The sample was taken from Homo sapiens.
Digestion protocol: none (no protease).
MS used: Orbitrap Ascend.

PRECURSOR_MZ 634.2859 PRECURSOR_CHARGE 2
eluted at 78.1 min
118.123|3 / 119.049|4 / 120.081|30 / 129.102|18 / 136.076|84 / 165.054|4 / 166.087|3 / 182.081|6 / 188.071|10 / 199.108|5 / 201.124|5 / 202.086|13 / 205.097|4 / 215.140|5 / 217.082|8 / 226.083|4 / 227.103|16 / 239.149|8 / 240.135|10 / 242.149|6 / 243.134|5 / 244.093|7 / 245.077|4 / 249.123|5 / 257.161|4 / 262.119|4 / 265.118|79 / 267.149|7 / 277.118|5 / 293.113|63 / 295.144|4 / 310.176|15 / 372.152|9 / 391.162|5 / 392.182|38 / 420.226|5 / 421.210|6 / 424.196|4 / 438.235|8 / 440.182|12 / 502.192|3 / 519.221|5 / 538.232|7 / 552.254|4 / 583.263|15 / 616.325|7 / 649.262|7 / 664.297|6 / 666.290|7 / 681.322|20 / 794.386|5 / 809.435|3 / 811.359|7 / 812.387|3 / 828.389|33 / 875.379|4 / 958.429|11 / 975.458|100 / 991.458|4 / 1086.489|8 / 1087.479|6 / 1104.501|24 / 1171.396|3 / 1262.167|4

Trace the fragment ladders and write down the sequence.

Precursor record: m/z 634.2859 | charge 2+ | neutral mass 1266.557 Da.

y series read C-terminus first; origin at water plus a proton (19.018):
y1 182.081: +163.063 = Y
y2 310.176: +128.095 = K
y3 438.235: +128.059 = Q
y5 681.322: +243.087 = a gap consistent with D + Q, or E + N, or G + W
y6 828.389: +147.067 = F
y7 975.458: +147.069 = F
y8 1104.501: +129.043 = E
Last y -> MH+ (whole peptide): 163.06 = Y

Take a proton (1.007) as the start and read the b series from the N-terminus:
b2 293.113: +292.106 = a gap consistent with E + Y
b3 440.182: +147.069 = F
b? 1086.489: +646.307 = an unresolved gap
Interval from the last b ion to the full peptide (MH+ less H2O): 163.06 = Y

Partial sequence: YEFF[243.087 Da]QKY.

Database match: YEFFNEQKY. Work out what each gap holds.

NE accounts for the 243.087 gap (calc. 243.086).
Calculated mass 1266.556 Da; observed 1266.557 Da.

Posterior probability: 99%
Fragment matches: {"182.081": "y1+", "310.176": "y2+", "438.235": "y3+", "681.322": "y5+", "828.389": "y6+", "975.458": "y7+", "1104.501": "y8+", "293.113": "b2+", "440.182": "b3+", "1086.489": "b8+", "420.226": "y3-H2O+", "421.210": "y3-NH3+", "664.297": "y5-NH3+", "811.359": "y6-NH3+", "958.429": "y7-NH3+", "1087.479": "y8-NH3+", "265.118": "a2+", "226.083": "NE-H2O internal", "244.093": "NE internal", "249.123": "EF-CO internal", "257.161": "QK internal", "262.119": "FN internal", "267.149": "FF-CO internal", "277.118": "EF internal", "295.144": "FF internal", "372.152": "NEQ internal", "391.162": "FNE internal", "519.221": "FNEQ internal", "538.232": "EFFN internal", "120.081": "imm(F)", "136.076": "imm(Y)"}